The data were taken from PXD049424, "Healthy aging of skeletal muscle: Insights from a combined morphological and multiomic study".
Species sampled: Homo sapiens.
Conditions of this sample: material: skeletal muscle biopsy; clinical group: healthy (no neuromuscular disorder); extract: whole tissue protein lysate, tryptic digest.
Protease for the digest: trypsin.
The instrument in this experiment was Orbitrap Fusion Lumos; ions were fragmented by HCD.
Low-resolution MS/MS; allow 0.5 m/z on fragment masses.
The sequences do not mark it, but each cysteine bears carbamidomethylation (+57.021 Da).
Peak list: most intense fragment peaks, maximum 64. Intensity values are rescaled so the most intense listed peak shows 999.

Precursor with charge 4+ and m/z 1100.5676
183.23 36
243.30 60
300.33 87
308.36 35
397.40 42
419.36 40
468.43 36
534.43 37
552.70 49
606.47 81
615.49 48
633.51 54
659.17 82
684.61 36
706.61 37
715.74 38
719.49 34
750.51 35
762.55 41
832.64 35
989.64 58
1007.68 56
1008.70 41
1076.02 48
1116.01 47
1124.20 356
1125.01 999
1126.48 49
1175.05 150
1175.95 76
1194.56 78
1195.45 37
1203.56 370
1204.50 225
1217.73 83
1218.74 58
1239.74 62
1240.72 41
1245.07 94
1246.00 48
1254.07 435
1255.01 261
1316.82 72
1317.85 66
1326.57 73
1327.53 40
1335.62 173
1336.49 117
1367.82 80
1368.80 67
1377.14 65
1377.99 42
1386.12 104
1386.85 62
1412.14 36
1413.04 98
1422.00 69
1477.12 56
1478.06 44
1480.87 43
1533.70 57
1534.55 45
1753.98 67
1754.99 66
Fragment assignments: b3 300.33, a4 419.36, b5 534.43, y5 606.47, b6-H2O 615.49, b6 633.51, b13²⁺ 659.17, y11²⁺ 684.61, y6 719.49, b7 762.55, y7 832.64, b10-H2O 989.64, b10 1007.68, b10 13C 1008.70, y19²⁺ 1124.20, y20²⁺ 1175.05, y21²⁺ 1203.56, b12 1217.73, b12 13C 1218.74, y10 1239.74, y10 13C 1240.72, y22-H2O²⁺ or y22-NH3²⁺ 1245.07, y22²⁺ 1254.07, b13 1316.82, b13 13C 1317.85, y23²⁺ 1335.62, y11 1367.82, y11 13C 1368.80, y24²⁺ 1386.12, y12 1480.87, y14 1753.98, y14 13C 1754.99
Ranking:
1) LADFSVETGSPIVLEATYTGTPPISVSWIKDEYLISQSER (0.99)
Modified residues: none
Molecular formula: C199H308N46O66
Calculated monoisotopic mass: 4398.2159 Da
Precursor mass error: +5.8 ppm
Bonds covered: 20 of 39
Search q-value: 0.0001
Protein: Titin (TTN, Q8WZ42)